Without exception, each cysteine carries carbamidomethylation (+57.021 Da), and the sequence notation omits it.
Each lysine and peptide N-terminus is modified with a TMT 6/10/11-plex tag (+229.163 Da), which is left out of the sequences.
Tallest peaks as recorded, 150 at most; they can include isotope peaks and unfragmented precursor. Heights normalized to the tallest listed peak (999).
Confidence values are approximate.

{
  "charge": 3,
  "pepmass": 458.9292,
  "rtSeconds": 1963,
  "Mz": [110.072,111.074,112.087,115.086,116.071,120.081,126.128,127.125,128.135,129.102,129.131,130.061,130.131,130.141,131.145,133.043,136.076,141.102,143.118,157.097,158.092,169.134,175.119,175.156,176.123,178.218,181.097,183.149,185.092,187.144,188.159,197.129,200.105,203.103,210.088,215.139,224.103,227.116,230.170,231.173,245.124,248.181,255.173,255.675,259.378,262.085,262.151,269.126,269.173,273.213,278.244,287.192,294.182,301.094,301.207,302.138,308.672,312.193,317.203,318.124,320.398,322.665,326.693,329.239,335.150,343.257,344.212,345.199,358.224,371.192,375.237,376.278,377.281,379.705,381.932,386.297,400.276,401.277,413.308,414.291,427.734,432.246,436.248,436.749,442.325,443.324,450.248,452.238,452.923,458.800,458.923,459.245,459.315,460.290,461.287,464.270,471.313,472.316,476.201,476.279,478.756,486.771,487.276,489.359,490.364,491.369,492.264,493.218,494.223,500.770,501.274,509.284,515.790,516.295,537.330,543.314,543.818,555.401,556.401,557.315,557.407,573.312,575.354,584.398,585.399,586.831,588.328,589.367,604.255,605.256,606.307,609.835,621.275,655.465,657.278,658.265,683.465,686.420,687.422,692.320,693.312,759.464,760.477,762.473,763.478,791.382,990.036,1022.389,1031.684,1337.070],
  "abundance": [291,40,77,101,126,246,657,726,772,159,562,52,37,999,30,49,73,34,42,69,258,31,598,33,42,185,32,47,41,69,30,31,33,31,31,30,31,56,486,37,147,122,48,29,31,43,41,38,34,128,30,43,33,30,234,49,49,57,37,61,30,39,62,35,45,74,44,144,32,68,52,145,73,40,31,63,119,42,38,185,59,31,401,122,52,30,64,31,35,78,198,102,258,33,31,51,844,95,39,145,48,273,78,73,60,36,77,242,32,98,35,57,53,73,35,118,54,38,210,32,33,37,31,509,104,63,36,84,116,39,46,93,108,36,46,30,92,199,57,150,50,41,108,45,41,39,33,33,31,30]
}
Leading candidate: AIGIVAQGTCR - 0.99
Modifications: only the fixed ones
Share of listed intensity explained: 53%
Protein match: Obscurin (Obscn, A2AAJ9)
Protein positions: 2642-2652
Taxon: Mus musculus
Precursor neutral mass: 1373.766 Da
Order taken from the database: G8-T9
Labelled peaks: [(112.087, "Imm-R-NH3"), (126.128, "reporter ion"), (127.125, "reporter ion"), (128.135, "reporter ion"), (129.131, "reporter ion"), (130.131, "reporter ion"), (130.141, "reporter ion"), (131.145, "reporter ion"), (133.043, "Imm-C(cam)"), (158.092, "y_1-NH3"), (175.119, "y_1"), (176.123, "y_1 isotope"), (210.088, "y_3-NH3++"), (230.170, "intact tag"), (231.173, "intact tag isotope"), (273.213, "a_1"), (301.207, "b_1"), (302.138, "y_5-H2O++"), (318.124, "y_2-NH3"), (335.150, "y_2"), (386.297, "a_2"), (414.291, "b_2"), (452.923, "prec-H2O+++"), (471.313, "b_3"), (472.316, "b_3 isotope"), (493.218, "y_4"), (494.223, "y_4 isotope"), (556.401, "a_4"), (557.407, "a_4 isotope"), (584.398, "b_4"), (585.399, "b_4 isotope"), (604.255, "y_5-NH3"), (605.256, "y_5-NH3 isotope"), (621.275, "y_5"), (683.465, "b_5"), (692.320, "y_6"), (791.382, "y_7")]

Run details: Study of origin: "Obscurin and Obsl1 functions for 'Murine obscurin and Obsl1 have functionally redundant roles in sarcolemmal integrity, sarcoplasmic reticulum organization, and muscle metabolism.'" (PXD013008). Taxon: Mus musculus. Recorded for this sample: run type: fraction series; material: soleus muscle. For digestion, trypsin was used. Instrument = LTQ Orbitrap Elite; fragmentation = HCD.